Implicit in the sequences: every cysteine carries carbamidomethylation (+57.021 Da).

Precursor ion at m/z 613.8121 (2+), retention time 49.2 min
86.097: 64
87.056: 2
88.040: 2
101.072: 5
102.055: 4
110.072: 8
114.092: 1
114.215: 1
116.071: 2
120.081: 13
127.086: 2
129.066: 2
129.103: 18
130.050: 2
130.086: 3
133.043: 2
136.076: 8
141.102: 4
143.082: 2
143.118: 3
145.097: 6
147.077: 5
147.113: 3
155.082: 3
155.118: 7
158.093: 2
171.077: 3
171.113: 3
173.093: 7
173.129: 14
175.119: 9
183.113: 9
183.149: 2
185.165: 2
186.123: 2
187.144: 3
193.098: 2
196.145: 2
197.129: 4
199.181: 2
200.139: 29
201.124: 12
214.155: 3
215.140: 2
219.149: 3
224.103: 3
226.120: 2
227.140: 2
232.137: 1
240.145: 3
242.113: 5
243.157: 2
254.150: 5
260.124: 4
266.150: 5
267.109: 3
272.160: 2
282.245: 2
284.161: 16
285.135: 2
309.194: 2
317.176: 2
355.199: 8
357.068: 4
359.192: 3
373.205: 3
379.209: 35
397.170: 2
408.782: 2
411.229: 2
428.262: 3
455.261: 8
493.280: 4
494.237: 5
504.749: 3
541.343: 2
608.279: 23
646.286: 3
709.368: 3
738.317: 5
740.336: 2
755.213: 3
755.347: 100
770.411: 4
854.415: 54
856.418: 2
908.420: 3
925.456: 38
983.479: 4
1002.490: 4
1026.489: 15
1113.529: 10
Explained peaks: y1 175.119; y3 379.209; y4 494.237; y5 608.279; y6 755.347; y7 854.415; y8 925.456; y9 1026.489; y10 1113.529; b2 201.124; b4 373.205; y1-NH3 158.093; y6-NH3 738.317; y8-NH3 908.420; y9-H2O²⁺ 504.749; b2-H2O 183.113; b3-H2O 284.161; b4-H2O 355.199; a2 173.129; internal-AV-CO 143.118; internal-TA-CO 145.097; internal-TA-H2O 155.082; internal-AV 171.113; internal-TA 173.093; internal-STA-H2O 242.113; internal-TAV-H2O 254.150; internal-STA 260.124; internal-TAV 272.160; internal-STAV 359.192; imm. L/I 86.097; imm. N 87.056; imm. D 88.040; imm. F 120.081
Ranked matches:
1) LSTAVFNDGFR (0.99)
Modified residues: none
Calculated monoisotopic mass: 1225.6091 Da
Bond coverage: 9 of 10
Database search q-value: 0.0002
Protein: Uncharacterized protein (EMF1, A0A1D8PQ33)
Species: Candida albicans
Neutral mass: 1225.610 Da

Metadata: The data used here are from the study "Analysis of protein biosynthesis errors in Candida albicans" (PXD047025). This one is from Candida albicans. Recorded for this sample: strain: T0; genotype: wild type; material: cells; medium: YPD; time: exponential phase (OD 1.0-1.5). Protein digestion was performed with trypsin. The instrument in this experiment was Q Exactive.